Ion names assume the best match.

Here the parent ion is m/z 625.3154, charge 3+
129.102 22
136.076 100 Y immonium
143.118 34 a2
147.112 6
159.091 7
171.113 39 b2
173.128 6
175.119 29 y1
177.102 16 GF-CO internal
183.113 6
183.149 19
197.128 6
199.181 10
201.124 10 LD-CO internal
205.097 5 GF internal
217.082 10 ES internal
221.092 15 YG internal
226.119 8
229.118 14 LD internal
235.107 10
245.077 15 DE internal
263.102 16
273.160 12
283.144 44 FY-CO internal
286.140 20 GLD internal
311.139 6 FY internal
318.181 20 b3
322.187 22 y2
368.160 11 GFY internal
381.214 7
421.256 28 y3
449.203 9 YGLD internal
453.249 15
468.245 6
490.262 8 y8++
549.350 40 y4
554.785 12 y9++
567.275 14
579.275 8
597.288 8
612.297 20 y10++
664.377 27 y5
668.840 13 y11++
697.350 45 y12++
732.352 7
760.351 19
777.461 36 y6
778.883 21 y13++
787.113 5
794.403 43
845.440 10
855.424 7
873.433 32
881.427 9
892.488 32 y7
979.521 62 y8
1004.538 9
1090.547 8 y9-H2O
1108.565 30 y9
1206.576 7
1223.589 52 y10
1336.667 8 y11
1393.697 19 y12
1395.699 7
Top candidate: LGFYGLDESDLDKVFR, 99%
Calculated monoisotopic mass: 1872.9258 Da
Matched intensity: 72%
Source protein: 2-oxoglutarate dehydrogenase complex component E1 (ogdha, A0A8C4HMG1)
Position in protein: 178-193
Organism: Dicentrarchus labrax
Neutral mass: 1872.924 Da
Order taken from the database: L1-G2

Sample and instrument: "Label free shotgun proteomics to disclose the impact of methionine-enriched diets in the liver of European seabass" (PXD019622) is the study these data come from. Organism: Dicentrarchus labrax. Recorded for this sample: material: liver; time: 85 days of feeding. Digestion was done with trypsin. The data come from Q Exactive.